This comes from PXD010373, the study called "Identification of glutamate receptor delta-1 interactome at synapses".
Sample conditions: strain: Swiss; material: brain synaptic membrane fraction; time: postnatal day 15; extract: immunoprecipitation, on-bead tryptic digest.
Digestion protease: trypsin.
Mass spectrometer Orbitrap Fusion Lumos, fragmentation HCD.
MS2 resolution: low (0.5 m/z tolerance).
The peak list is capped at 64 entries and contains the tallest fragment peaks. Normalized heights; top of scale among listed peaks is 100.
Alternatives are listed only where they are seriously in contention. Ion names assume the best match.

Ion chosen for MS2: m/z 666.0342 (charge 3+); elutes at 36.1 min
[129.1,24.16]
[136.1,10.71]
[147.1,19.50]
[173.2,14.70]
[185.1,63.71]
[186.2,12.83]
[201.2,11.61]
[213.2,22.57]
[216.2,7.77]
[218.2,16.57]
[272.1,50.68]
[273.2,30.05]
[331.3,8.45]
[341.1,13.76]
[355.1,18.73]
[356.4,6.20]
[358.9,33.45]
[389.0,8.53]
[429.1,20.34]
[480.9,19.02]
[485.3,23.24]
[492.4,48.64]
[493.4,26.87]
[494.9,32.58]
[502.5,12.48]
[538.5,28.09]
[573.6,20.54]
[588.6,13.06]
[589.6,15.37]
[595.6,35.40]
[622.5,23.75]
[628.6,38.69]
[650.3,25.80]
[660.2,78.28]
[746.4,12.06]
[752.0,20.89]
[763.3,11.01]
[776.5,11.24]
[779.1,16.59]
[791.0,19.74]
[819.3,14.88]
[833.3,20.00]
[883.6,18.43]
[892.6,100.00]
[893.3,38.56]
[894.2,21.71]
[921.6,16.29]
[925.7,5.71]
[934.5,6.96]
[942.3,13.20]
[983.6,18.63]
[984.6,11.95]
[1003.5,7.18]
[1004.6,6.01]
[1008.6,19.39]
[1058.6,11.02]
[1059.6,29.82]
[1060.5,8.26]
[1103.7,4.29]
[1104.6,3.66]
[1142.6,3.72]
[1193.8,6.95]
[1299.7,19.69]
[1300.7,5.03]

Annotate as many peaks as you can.
147.1 is y1; 218.2 is y2; 331.3 is y3; 622.5 is y6; 921.6 is y9; 1008.6 is y10; 573.6 is y11++; 1299.7 is y13; 650.3 is y13++; 892.6 is y18++; 595.6 is y18+++; 942.3 is y19++; 628.6 is y19+++; 213.2 is b2; 494.9 is b10++; 538.5 is b11++; 752.0 is b16++; 925.7 is b19++; 129.1 is y1-H2O; 883.6 is y18-H2O++; 776.5 is b8-H2O; 185.1 is a2; 833.3 is b17++ or b9-H2O; 660.2 is prec-H2O+++; 136.1 is imm(Y); 1300.7 is y13 M+1

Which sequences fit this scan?
* IVGGKEIPGHSGEIGAYIAK	0.99